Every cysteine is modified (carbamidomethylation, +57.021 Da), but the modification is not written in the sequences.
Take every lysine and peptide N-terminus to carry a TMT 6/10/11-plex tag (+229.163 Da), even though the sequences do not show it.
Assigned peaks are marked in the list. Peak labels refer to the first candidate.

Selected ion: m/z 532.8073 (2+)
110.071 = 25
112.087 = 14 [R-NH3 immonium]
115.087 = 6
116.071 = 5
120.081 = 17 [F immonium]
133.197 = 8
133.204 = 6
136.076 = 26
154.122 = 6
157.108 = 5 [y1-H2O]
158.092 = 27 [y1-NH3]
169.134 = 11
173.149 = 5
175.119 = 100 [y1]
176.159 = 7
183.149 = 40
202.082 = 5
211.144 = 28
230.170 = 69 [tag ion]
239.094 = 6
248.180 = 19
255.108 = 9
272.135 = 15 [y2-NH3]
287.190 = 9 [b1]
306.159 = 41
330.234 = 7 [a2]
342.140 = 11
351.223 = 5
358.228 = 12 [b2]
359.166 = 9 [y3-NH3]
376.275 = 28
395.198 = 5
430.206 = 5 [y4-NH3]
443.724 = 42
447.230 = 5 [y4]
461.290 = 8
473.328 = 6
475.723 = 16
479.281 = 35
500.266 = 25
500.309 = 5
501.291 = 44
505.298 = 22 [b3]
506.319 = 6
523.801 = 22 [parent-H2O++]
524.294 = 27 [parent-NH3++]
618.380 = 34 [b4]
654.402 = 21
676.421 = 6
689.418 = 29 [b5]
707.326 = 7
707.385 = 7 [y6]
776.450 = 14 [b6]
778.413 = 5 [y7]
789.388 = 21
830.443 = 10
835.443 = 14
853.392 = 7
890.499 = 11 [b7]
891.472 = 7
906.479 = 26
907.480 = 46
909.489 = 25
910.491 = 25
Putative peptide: GAFLASNR [secure, 99%]
Modified residues: only the fixed ones
Formula: C44[13C]4H78N13[15N]O13
Calculated mass: 1063.5977 Da
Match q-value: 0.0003
Protein: Serine/threonine-protein phosphatase (DQK91_09480, A0A6P1ZGM3)
Protein's organism: Oceanidesulfovibrio marinus
Measured neutral mass: 1063.600 Da

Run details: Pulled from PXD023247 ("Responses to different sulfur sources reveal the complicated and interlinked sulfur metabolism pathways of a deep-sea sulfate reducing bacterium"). The sample was prepared from Oceanidesulfovibrio marinus. Recorded for this sample: run type: fraction series; strain: CS1; material: cells. Peptides were generated by digestion with trypsin. Instrument = Q Exactive Plus; fragmentation = HCD.